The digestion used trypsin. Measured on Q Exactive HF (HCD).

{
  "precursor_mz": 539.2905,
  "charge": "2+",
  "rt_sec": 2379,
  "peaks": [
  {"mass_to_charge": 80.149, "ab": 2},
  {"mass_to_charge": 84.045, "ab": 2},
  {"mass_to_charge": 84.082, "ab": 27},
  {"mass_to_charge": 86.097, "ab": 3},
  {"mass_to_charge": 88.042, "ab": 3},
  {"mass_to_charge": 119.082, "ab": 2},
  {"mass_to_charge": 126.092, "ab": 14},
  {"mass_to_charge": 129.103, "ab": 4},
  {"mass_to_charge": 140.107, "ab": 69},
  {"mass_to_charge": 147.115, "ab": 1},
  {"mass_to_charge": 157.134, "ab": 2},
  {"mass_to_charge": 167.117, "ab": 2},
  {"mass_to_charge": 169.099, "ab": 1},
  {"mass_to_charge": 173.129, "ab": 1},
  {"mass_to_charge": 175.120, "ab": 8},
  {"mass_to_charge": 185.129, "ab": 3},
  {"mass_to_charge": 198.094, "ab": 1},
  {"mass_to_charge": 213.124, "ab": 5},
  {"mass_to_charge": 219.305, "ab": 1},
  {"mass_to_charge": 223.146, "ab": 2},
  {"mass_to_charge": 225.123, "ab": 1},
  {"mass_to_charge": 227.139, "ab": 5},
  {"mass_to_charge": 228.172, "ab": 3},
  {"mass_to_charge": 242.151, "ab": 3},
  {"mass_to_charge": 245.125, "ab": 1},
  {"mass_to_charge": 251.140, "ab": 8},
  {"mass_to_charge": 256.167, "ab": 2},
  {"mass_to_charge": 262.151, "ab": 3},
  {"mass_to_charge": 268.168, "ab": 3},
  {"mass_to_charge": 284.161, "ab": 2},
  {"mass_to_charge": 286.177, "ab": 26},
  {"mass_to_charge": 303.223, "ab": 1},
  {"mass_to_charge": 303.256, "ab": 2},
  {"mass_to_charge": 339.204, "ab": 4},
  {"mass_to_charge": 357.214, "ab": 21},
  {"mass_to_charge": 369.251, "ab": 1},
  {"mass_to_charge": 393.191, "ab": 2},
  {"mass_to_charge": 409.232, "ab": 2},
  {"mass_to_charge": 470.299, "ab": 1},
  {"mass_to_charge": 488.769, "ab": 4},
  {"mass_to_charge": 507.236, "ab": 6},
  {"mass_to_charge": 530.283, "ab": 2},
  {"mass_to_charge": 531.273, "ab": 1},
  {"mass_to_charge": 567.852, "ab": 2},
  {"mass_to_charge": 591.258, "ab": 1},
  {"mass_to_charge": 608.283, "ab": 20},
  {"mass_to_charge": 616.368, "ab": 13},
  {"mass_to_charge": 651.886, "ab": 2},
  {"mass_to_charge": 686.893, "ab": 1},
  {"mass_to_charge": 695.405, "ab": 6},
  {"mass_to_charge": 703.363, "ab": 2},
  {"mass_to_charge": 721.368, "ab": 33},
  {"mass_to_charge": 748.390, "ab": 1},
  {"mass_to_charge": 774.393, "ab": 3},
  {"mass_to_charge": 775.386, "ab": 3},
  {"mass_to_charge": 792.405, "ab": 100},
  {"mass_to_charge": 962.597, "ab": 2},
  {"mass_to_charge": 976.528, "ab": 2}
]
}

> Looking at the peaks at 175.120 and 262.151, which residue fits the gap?
The spacing comes out at 87.031. That corresponds to serine (S), residue mass 87.032.

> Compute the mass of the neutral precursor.
(m/z − 1.00728) × 2 = 1076.566 Da.

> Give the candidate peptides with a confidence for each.
TK[Propionyl]ALTNMSR, probability 0.90

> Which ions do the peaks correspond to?
86.097 Imm-L/I, 157.134 int. AL-CO, 175.120 y1, 185.129 int. AL, 227.139 b4-NH3++, 228.172 int. K[Propionyl]A-CO, 245.125 y2-NH3, 256.167 int. K[Propionyl]A, 262.151 y2, 268.168 b2-H2O, 286.177 b2, 339.204 b3-H2O, 357.214 b3, 369.251 int. K[Propionyl]AL, 393.191 y3, 470.299 b4, 488.769 y8++, 507.236 y4, 530.283 precursor-H2O++, 591.258 y5-NH3, 608.283 y5, 703.363 y6-H2O, 721.368 y6, 774.393 y7-H2O, 775.386 y7-NH3, 792.405 y7, 976.528 y8